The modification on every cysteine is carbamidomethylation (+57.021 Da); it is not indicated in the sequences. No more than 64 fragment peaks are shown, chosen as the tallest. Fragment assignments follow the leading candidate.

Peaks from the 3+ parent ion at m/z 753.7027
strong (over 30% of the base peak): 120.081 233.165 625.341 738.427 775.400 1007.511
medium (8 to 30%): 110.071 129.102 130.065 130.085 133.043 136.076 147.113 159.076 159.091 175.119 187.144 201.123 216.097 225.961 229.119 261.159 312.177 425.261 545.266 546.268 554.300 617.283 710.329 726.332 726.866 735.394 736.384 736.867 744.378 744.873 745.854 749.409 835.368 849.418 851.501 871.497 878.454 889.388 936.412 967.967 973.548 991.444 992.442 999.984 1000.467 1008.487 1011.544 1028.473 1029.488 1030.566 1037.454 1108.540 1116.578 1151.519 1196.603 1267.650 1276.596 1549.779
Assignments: y1 +R = 175.119, y2 +H = 312.177, y3 +I = 425.261, y4 +E = 554.300, y5 +A = 625.341, y6 +L = 738.427, y7 +L = 851.501, y8 +C = 1011.544, y10 +GQ = 1196.603, y11 +A = 1267.650, y14++ +GGA = 726.866, y15 +P = 1549.779, y15++ = 775.400, y20++ = 999.984, b2 +LF = 261.159, b7 = 710.329, b11 = 992.442, b6-H2O = 545.266, a2 = 233.165, internal-SA = 159.076, internal-GSA = 216.097, H immonium = 110.071, F immonium = 120.081, C(cam) immonium = 133.043
Likeliest peptide: LFSGSAM(+15.99)PGGAAGQCLLAEIHR (confidence 99%)
PTMs: oxidation on M7
Precursor neutral mass: 2258.086 Da
Order taken from the database: L1-F2, S3-M7, G9-A11, G13-Q14

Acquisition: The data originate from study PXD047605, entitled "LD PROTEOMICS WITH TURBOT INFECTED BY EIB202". The biological source of the sample is Scophthalmus maximus. Sample conditions: material: liver lipid droplets; time: 48 hours post-injection; treatment: PBS injection (control). Digestion: trypsin. Instrument: Q Exactive HF (fragmentation by HCD).